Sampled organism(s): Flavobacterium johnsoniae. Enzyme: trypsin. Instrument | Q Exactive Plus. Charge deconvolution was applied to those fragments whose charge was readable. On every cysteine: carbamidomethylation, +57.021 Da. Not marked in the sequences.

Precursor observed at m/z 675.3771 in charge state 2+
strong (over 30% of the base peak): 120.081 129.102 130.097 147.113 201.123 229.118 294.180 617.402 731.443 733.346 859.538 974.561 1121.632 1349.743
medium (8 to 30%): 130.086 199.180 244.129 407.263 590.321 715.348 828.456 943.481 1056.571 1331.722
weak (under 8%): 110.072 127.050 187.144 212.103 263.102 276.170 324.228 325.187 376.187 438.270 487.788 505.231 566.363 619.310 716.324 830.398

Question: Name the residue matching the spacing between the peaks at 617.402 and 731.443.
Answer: That is a gap of 114.041, so it matches asparagine (N) (residue mass 114.043).

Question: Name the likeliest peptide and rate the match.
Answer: DLFDKNPLLFK
Estimated confidence: 0.99
Next best: none close

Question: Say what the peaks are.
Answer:
ion	m/z
imm(F)	120.081
y_1-H2O+	129.102
y_1-NH3+	130.086
y_1+	147.113
a_2+	201.123
internal-NP	212.103
b_2+	229.118
internal-DK	244.129
internal-FD	263.102
y_2-H2O+	276.170
y_2+	294.180
internal-PLL	324.228
internal-NPL	325.187
b_3+	376.187
y_3+	407.263
internal-NPLL	438.270
y_8++	487.788
y_5+	617.402
b_5+	619.310
b_6-H2O+	715.348
b_6-NH3+	716.324
y_6+	731.443
b_6+	733.346
b_7+	830.398
y_7+	859.538
b_8+	943.481
y_8+	974.561
b_9+	1056.571
y_9+	1121.632
p+	1349.743